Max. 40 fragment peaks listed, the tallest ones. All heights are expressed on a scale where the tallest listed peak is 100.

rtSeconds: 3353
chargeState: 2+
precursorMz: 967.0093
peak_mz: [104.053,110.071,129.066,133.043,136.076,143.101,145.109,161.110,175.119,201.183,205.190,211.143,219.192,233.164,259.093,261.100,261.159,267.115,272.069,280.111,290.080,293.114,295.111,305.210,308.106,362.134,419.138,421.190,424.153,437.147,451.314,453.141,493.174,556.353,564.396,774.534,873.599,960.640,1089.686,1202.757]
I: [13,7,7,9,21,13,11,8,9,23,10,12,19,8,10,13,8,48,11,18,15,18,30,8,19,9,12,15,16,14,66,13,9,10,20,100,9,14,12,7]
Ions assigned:
| m/z | ion |
|---|---|
| 451.314 | y1 +K[+304.2054] |
| 564.396 | y2 +L |
| 774.534 | y4 +PL |
| 873.599 | y5 +V |
| 960.640 | y6 +S |
| 1089.686 | y7 +E |
| 1202.757 | y8 +I |
| 295.111 | b2 +MY |
| 424.153 | b3 +E |
| 267.115 | a2 |
| 211.143 | internal-PL |
| 233.164 | internal-FI-CO |
| 261.159 | internal-FI |
| 272.069 | internal-EC[+57.0215]-H2O |
| 280.111 | internal-C[+57.0215]F-CO |
| 290.080 | internal-EC[+57.0215] |
| 293.114 | internal-YE |
| 308.106 | internal-C[+57.0215]F |
| 419.138 | internal-EC[+57.0215]F-H2O |
| 421.190 | internal-C[+57.0215]FI |
| 437.147 | internal-EC[+57.0215]F |
| 453.141 | internal-YEC[+57.0215] |
| 104.053 | immonium M |
| 133.043 | immonium C(cam) |
| 136.076 | immonium Y |
| 305.210 | intact tag |
Sequences that fit:
1. MYEC[+57.0215]FIESVPLLK[+304.2054]	almost certain, 99%
Theoretical neutral mass: 1932.0043 Da; Precursor mass error: -0.2 ppm; Share of listed intensity explained: 77%; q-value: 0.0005; Taxon: Ctenopharyngodon idella; Observed mass: 1932.004 Da; Order taken from the database: M1-Y2, C4-F5, P10-L11

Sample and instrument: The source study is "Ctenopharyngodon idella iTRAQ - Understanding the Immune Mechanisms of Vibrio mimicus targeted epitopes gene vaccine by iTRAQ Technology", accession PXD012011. Biological source: Ctenopharyngodon idella. The protease here was trypsin. Acquisition was done on Q Exactive.